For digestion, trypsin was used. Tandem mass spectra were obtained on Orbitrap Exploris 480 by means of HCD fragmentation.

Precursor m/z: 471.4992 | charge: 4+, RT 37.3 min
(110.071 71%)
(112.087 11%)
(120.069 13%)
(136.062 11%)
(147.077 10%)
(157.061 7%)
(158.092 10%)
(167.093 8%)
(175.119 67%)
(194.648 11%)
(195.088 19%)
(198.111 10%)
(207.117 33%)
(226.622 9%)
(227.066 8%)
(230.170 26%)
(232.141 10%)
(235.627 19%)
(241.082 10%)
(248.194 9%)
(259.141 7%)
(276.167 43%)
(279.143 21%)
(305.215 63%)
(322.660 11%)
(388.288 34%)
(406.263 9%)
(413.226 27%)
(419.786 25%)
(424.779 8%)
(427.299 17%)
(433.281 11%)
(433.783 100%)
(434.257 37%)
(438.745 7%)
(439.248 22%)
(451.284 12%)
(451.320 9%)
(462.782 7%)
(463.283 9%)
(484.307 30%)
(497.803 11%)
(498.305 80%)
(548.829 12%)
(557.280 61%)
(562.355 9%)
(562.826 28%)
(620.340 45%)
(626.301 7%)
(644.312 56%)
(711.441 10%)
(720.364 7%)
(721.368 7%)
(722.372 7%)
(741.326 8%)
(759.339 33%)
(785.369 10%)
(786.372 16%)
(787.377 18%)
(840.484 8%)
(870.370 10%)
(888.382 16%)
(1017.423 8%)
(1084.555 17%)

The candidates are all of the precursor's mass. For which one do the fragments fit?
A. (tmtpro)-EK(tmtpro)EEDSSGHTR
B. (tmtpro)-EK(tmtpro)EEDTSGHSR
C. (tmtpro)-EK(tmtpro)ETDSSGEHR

A = (tmtpro)-EK(tmtpro)EEDSSGHTR. Counting the matched b and y ions gives 17 for A, 11 for B and 7 for C.

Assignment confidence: 0.99
Fragment assignments: 110.071 is Imm-H, 112.087 is Imm-R-NH3, 158.092 is y1-NH3, 167.093 is int(GH-CO), 175.119 is y1, 195.088 is int(GH), 198.111 is y3-H2O++, 207.117 is y3++, 226.622 is y4-H2O++, 235.627 is y4++, 259.141 is y2-NH3, 276.167 is y2, 279.143 is y5++, 305.215 is whole tag, 322.660 is y6++, 406.263 is a1, 413.226 is y3, 424.779 is b2-H2O++, 433.783 is b2++, 434.257 is b1, 498.305 is b3++, 557.280 is y5, 562.355 is int(K(tmtpro)E), 562.826 is b4++, 620.340 is b5++, 626.301 is y6-H2O, 644.312 is y6, 741.326 is y7-H2O, 759.339 is y7, 870.370 is y8-H2O, 888.382 is y8, 1017.423 is y9